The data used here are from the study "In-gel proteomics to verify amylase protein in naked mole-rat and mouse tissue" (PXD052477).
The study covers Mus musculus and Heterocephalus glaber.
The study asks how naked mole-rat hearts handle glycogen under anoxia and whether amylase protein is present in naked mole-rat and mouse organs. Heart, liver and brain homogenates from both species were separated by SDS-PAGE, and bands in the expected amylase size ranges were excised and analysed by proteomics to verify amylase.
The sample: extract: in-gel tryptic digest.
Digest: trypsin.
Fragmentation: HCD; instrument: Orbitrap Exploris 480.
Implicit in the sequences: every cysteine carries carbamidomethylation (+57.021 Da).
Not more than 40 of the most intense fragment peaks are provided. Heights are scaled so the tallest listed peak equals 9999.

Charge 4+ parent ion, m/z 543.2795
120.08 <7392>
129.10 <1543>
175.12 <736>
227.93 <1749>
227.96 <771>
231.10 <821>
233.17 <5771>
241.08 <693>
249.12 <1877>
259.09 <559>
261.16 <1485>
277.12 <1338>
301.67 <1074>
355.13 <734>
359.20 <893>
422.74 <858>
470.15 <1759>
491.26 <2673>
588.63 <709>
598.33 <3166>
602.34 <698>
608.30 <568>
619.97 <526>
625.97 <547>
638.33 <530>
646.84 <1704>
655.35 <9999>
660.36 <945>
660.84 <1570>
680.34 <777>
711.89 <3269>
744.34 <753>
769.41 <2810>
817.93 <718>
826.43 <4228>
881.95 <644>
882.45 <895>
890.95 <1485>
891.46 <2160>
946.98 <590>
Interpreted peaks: y1+ +R 175.12; y3+ +PS 359.20; y5+ +SR 602.34; y5++ 301.67; y7++ +IE 422.74; y8++ +H 491.26; y10++ +LT 598.33; y11++ +N 655.35; y12++ +I 711.89; y13++ +D 769.41; y14++ +N 826.43; y15++ +E 890.95; b2+ +LF 261.16; y11-NH3++ 646.84; y14-NH3++ 817.93; y15-H2O++ 881.95; y15-NH3++ 882.45; a2+ 233.17; int EE-CO 231.10; int EE-H2O 241.08; int FE-CO 249.12; int EE 259.09; int FE 277.12; immonium F 120.08; y15++ 13C 891.46
First choice: LFEENDINLTHIESRPSR - very high
Modifications: none
Calculated mass: 2169.0814 Da
Precursor mass error: +3.4 ppm
Intensity explained: 80%
Bond coverage: 12 of 17
Measured neutral mass: 2169.089 Da
Residues the ladder does not order: L1-F2, L9-T10, I12-E13, S14-R15, P16-S17